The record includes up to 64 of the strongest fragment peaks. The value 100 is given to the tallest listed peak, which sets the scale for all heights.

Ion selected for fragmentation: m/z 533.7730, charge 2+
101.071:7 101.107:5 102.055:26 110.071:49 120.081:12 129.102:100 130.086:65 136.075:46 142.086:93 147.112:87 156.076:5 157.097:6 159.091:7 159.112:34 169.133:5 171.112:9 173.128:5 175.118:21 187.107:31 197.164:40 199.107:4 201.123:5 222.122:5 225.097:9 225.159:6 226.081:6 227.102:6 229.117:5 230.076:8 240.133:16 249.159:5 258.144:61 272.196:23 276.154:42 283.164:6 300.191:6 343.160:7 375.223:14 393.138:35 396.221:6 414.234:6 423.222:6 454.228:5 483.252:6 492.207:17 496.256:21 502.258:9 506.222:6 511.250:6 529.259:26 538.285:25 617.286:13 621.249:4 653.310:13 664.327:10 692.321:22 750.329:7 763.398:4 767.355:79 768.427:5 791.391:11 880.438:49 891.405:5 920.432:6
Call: K(cm)INDYVEK [0.75]
Measured neutral mass: 1065.531 Da
Peak assignments: imm(K) (101.107), imm(E) (102.055), y1-H2O (129.102), y1-NH3 (130.086), imm(Y) (136.075), y1 (147.112), a1 (159.112), int(VE-CO) (201.123), int(VE) (229.117), int(ND) (230.076), y2-H2O (258.144), a2 (272.196), y2 (276.154), b2-NH3 (283.164), b2 (300.191), int(IND) (343.160), y3 (375.223), int(NDY) (393.138), b3-H2O (396.221), b3 (414.234), int(NDYV) (492.207), int(INDY) (506.222), b4-H2O (511.250), b4 (529.259), y4 (538.285), y5 (653.310), a5 (664.327), b5 (692.321), y6-NH3 (750.329), a6 (763.398), y6 (767.355), b6 (791.391), y7 (880.438), b7 (920.432)

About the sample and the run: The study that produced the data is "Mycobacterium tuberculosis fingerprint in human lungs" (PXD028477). Organisms in this study: Homo sapiens and Mycobacterium tuberculosis H37Rv. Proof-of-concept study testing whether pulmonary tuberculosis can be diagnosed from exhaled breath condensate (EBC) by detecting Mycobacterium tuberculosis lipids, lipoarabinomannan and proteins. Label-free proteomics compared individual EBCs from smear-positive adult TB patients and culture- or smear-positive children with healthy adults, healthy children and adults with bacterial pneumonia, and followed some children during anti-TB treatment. Sample details: material: exhaled breath condensate; extract: total protein, trypsin digest. Protease: trypsin. Mass spectrometer: Q Exactive HF-X.